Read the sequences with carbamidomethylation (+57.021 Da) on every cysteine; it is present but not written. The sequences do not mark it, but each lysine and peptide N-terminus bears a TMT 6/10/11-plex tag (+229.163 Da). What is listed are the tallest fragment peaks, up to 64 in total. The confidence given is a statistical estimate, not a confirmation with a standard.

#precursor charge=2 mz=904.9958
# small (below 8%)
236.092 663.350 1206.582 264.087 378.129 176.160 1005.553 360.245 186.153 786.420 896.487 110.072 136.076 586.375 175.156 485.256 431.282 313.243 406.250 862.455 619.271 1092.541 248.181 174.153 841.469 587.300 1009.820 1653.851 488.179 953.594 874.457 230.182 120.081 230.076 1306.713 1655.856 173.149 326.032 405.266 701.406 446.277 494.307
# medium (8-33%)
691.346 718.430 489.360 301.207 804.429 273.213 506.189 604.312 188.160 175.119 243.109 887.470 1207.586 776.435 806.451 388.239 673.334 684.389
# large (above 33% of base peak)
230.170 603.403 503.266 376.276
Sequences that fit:
#1 ASDTSITWN[Deamidated]NLK (confident, 99%)
Mods: deamidation on N9 | Monoisotopic mass: 1807.9722 Da | Matched intensity: 78% | Bonds covered: 10 of 11 | Precursor neutral mass: 1807.977 Da | Order not shown by the fragments: T7-W8
Peak labels: 230.170 is intact tag, 603.403 is y(3), 503.266 is b(3), 376.276 is y(1), 691.346 is b(5), 718.430 is y(4), 489.360 is y(2), 301.207 is b(1), 804.429 is b(6), 273.213 is a(1), 604.312 is b(4), 887.470 is b(7)-18, 1207.586 is b(9) M+1, 776.435 is a(6), 388.239 is b(2), 673.334 is b(5)-18, 663.350 is a(5), 1206.582 is b(9), 1005.553 is y(6), 360.245 is a(2), 786.420 is b(6)-18, 896.487 is precursor-17^2, 586.375 is y(3)-17, 485.256 is b(3)-18, 230.076 is int. N[Deamidated]N, 1306.713 is y(9), 701.406 is y(4)-17

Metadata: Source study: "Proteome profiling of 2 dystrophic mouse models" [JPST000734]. The sample derives from Mus musculus. Conditions of this sample: strain: C57BL/6 background; material: tibialis anterior muscle; health: mixed: healthy and Duchenne muscular dystrophy models; time: 80 weeks of age; multiplexed genotypes: wild type, mdx, mdx52 (3 mice each); fraction: IEF fraction 13. Proteins were digested with trypsin. MS2 spectra: HCD, acquired on Q Exactive.